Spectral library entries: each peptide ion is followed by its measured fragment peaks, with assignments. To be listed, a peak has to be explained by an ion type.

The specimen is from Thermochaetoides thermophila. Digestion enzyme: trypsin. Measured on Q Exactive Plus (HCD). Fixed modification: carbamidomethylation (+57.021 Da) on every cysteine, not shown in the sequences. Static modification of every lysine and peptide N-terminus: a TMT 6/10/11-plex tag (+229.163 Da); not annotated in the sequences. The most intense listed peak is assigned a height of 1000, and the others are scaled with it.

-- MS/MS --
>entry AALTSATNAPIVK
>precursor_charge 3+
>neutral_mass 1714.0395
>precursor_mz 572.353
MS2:
[183.149,171] [int PI-CO]
[211.144,98] [int PI]
[230.170,182] [intact tag]
[343.243,185] [y4++]
[372.244,67] [b2]
[376.275,495] [y1]
[475.343,627] [y2]
[485.328,171] [b3]
[586.375,228] [b4]
[588.427,245] [y3]
[655.398,168] [b5-H2O]
[673.407,228] [b5]
[685.480,1000] [y4]
[726.433,79] [b6-H2O]
[744.446,236] [b6]
[827.481,161] [b7-H2O]
[845.492,165] [b7]
[959.532,135] [b8]
[1030.573,140] [b9]
Reliability: secure

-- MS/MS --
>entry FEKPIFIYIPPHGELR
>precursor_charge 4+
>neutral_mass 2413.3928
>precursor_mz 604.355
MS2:
[110.071,26] [immonium H]
[120.080,86] [immonium F]
[136.075,258] [immonium Y]
[175.118,37] [y1]
[230.169,32] [intact tag]
[235.118,25] [int PH]
[288.202,73] [y2]
[306.166,130] [y5++]
[345.687,28] [y6-H2O++]
[354.692,104] [y6++]
[403.218,329] [y7++]
[432.272,70] [b3++]
[474.266,91] [y4]
[518.233,32] [int PPHGE]
[537.340,239] [b5++]
[610.874,796] [b6++]
[611.324,119] [y5]
[667.416,1000] [b7++]
[708.377,395] [y6]
[748.948,733] [b8++]
[787.418,29] [y7-H2O]
[788.405,52] [y7-NH3]
[805.427,733] [y7]
[918.515,37] [y8]
Reliability: secure

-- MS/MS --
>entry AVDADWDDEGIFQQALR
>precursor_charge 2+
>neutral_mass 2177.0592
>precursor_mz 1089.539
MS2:
[120.080,203] [immonium F]
[175.118,471] [y1]
[230.169,970] [intact tag]
[273.212,281] [a1]
[301.206,500] [b1]
[372.279,139] [a2]
[400.274,368] [b2]
[515.301,1000] [b3]
[586.339,114] [b4]
[701.365,801] [b5]
[762.424,104] [y6]
[887.443,124] [b6]
[932.530,311] [y8]
[1002.468,335] [b7]
[1061.571,621] [y9]
[1080.519,215] [p-H2O++]
[1117.490,403] [b8]
[1176.597,488] [y10]
[1246.535,148] [b9]
[1291.628,115] [y11]
[1292.625,130] [y11 isotope]
[1303.553,223] [b10]
[1416.635,226] [b11]
[1477.698,452] [y12]
[1663.775,234] [y14]
Reliability: secure

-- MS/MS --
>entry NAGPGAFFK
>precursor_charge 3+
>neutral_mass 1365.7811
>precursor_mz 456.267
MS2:
[120.081,976] [immonium F]
[155.081,29] [int GP]
[226.118,19] [int AGP]
[230.170,135] [intact tag]
[262.175,36] [y2++]
[344.212,100] [b1]
[376.275,746] [y1]
[387.254,38] [a2]
[415.249,181] [b2]
[472.271,689] [b3]
[523.343,1000] [y2]
[569.323,29] [b4]
[598.350,83] [a5]
[609.319,20] [b5-NH3]
[626.345,822] [b5]
[669.387,336] [a6]
[670.411,294] [y3]
[697.382,577] [b6]
[741.449,47] [y4]
[798.470,72] [y5]
[816.456,45] [a7]
[844.451,85] [b7]
Reliability: secure